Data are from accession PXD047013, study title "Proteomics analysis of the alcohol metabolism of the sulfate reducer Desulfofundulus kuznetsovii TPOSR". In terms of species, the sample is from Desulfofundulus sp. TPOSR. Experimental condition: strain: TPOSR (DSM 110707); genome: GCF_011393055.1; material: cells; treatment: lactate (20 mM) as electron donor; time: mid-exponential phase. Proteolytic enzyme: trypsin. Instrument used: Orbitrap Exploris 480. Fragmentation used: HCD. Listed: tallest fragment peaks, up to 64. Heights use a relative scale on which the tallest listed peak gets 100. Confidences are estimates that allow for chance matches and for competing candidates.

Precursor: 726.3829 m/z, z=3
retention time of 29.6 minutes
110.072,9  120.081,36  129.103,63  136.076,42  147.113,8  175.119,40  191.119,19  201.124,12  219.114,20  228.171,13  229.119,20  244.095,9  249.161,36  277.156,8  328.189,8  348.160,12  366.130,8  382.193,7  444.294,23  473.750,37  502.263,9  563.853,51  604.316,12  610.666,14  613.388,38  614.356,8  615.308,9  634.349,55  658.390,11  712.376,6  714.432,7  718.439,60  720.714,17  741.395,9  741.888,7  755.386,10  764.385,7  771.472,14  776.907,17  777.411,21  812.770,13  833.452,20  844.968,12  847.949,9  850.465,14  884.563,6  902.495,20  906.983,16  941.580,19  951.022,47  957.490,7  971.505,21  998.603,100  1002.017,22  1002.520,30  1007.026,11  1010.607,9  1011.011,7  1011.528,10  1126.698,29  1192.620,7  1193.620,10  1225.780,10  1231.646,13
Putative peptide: FAEFLALRPADRNQMLER (prob. 90%)
Mods: none
Chemical formula: C96H153N29O27S
Theoretical neutral mass: 2176.1211 Da
Precursor mass error: +2.6 ppm
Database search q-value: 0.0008
Source protein: Nuclease SbcCD subunit C (SAMN02745219_01960, A0A1M6HAC5)
Order not fixed by the main ion series: F1-A2, F4-R8, P9-D11, R12-E17
Annotation: 175.119 [y1]; 473.750 [y7^2]; 120.081 [imm. F]; 1002.520 [b17^2 iso1]; 1002.017 [b17^2]; 971.505 [y16-NH3^2]; 777.411 [y13-NH3^2 iso1]; 833.452 [y14-NH3^2]; 219.114 [b2]; 191.119 [a2]; 720.714 [precursor-NH3^3]; 776.907 [y13-NH3^2]; 906.983 [y15-NH3^2]; 610.666 [y15^3]; 1231.646 [b11]; 348.160 [b3]; 1007.026 [y17-NH3^2]; 615.308 [y10^2]; 741.395 [y12-NH3^2]